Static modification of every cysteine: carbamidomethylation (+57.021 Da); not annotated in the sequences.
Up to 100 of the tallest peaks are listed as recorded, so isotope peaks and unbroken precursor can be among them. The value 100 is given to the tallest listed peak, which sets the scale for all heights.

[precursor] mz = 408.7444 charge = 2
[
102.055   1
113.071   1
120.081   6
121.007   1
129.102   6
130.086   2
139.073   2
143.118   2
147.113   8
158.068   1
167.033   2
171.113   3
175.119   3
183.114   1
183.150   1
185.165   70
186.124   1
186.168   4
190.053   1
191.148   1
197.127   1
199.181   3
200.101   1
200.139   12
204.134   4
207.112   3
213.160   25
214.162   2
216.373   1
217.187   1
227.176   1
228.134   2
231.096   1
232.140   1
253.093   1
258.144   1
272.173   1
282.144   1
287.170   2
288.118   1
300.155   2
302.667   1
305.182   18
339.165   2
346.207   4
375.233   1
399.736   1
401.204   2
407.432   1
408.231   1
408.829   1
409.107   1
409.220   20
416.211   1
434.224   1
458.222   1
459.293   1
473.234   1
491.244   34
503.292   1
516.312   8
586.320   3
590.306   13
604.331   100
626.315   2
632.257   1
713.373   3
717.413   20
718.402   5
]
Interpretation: VLLGETGK (near certain)
Molecular formula: C36H65N9O12
Theoretical neutral mass: 815.4753 Da
Matched intensity: 75%
Cleavages seen: 7 of 7
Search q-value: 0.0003
Protein: Small ribosomal subunit protein uS17 (RPS11, P62280)
Location: 23-30
Neutral mass: 815.474 Da
Interpreted peaks: Imm-E = 102.06; y1-H2O = 129.10; y1-NH3 = 130.09; int. LG-CO = 143.12; y1 = 147.11; int. LG = 171.11; a2 = 185.17; y2-H2O = 186.12; a2+i = 186.17; int. LL-CO = 199.18; y2 = 204.13; b2 = 213.16; b2+i = 214.16; int. LL = 227.18; int. ET = 231.10; int. LGE-H2O = 282.14; y3-H2O = 287.17; int. GET = 288.12; int. LGE = 300.16; y6(2+) = 302.67; y3 = 305.18; precursor-H2O(2+) = 399.74; int. LGET = 401.20; y4-H2O = 416.21; y4 = 434.22; y5-H2O = 473.23; y5 = 491.24; y6-H2O = 586.32; y6 = 604.33; y7 = 717.41

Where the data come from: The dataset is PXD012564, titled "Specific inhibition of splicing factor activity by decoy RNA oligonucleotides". Sample origin: Homo sapiens. Recorded for this sample: strain: HEK293; material: nuclear extract; extract: biotinylated RNA oligonucleotide pull-down. enzyme=trypsin. Measured on Q Exactive. Fragments with a clear isotope pattern were recalculated as singly charged ions.